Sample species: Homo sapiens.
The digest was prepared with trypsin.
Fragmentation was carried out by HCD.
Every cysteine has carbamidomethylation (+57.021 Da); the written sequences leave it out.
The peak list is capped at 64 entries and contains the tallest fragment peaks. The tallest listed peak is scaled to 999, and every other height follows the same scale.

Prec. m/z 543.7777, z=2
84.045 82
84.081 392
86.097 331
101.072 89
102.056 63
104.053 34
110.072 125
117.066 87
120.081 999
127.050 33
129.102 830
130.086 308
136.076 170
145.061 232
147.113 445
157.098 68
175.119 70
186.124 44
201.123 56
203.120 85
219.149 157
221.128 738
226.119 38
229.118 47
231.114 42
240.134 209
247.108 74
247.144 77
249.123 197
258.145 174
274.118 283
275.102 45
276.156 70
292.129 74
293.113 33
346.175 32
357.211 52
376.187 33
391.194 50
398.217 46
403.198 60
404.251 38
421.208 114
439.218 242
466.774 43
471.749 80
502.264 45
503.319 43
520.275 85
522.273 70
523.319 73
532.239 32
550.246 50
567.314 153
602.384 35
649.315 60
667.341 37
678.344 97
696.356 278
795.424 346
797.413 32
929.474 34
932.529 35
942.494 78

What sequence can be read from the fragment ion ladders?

With a charge of 2+, the precursor at m/z 543.7777 amounts to 1085.541 Da as a neutral molecule.

y ladder, read from the C-terminal end, beginning with water plus a proton (19.018):
y1 147.113: +128.095 = K
y2 276.156: +129.043 = E
y3 439.218: +163.062 = Y
y4 567.314: +128.096 = K
y5 696.356: +129.042 = E
y6 795.424: +99.068 = V
y7 942.494: +147.070 = F
Step from the final y ion to the whole peptide (MH+): 144.05 = a gap that could be G + S

Starting from a proton (1.007), the b series reads from the N-terminus:
b(n) 145.061: +144.054 = a gap that could be G + S
b(n) 292.129: +147.068 = F
b(n) 391.194: +99.065 = V

The steps fix {144.054}FVEKYEK, where a mass stands for residues that they leave open.

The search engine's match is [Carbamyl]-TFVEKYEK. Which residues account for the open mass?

144.054 Da is [Carbamyl]-T, whose residues add up to 144.053.
Calculated mass 1085.539 Da; observed 1085.541 Da.

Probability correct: 0.99
Ion assignments:
- 147.11: y1
- 276.16: y2
- 439.22: y3
- 567.31: y4
- 696.36: y5
- 795.42: y6
- 398.22: y6^2+
- 942.49: y7
- 471.75: y7^2+
- 145.06: b1
- 292.13: b2
- 391.19: b3
- 129.10: y1-H2O
- 130.09: y1-NH3
- 258.15: y2-H2O
- 421.21: y3-H2O
- 678.34: y5-H2O
- 274.12: b2-H2O
- 117.07: a1
- 201.12: int. VE-CO
- 219.15: int. FV-CO
- 229.12: int. VE
- 247.14: int. FV
- 275.10: int. YE-H2O
- 293.11: int. YE
- 357.21: int. VEK
- 376.19: int. FVE
- 520.28: int. VEKY
- 84.05: imm. E-H2O
- 84.08: imm. K-NH3
- 102.06: imm. E
- 120.08: imm. F
- 136.08: imm. Y